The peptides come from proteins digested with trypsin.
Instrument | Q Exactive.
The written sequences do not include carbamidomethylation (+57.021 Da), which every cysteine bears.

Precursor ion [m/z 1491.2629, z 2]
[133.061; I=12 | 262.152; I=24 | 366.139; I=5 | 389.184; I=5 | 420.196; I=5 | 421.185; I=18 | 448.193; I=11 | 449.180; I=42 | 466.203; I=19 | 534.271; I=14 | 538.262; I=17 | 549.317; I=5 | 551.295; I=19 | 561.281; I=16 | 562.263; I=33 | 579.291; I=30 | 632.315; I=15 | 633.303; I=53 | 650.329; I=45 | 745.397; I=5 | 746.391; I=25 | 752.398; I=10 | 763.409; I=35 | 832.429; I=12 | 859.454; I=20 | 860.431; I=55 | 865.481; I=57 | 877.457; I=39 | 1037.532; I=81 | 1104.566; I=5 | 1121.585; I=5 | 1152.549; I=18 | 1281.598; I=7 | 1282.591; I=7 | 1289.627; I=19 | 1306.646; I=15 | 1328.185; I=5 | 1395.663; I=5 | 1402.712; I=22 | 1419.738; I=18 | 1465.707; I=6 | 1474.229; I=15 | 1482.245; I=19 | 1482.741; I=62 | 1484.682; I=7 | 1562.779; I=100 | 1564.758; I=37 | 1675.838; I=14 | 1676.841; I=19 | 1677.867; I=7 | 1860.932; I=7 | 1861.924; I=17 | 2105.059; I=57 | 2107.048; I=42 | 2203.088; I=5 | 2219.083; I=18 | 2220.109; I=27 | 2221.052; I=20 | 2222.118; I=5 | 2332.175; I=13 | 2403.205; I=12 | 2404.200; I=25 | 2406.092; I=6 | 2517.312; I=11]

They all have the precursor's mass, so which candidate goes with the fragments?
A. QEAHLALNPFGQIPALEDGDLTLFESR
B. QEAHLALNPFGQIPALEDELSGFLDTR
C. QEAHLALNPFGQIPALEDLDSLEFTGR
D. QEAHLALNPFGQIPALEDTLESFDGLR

Answer: A
Matched b and y ions: 23 for A, 19 for B, 19 for C and 19 for D.

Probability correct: 0.99
Identified fragments:
262.152 → y2
448.193 → b4-H2O
449.180 → b4-NH3
466.203 → b4
538.262 → y4
551.295 → a5
561.281 → b5-H2O
562.263 → b5-NH3
579.291 → b5
632.315 → b6-H2O
633.303 → b6-NH3
650.329 → b6
745.397 → b7-H2O
746.391 → b7-NH3
752.398 → y6
763.409 → b7
859.454 → b8-H2O
860.431 → b8-NH3
865.481 → y7
877.457 → b8
1037.532 → y9
1104.566 → b10-NH3
1121.585 → b10
1152.549 → y10
1281.598 → y11
1282.591 → y11 isotope
1289.627 → b12-NH3
1306.646 → b12
1395.663 → b26-NH3++
1402.712 → b13-NH3
1419.738 → b13
1465.707 → y13
1482.245 → p-H2O++
1482.741 → p-NH3++
1562.779 → y14
1675.838 → y15
1676.841 → y15 isotope
1860.932 → y17
2105.059 → y19
2219.083 → y20
2332.175 → y21
2403.205 → y22
2404.200 → y22 isotope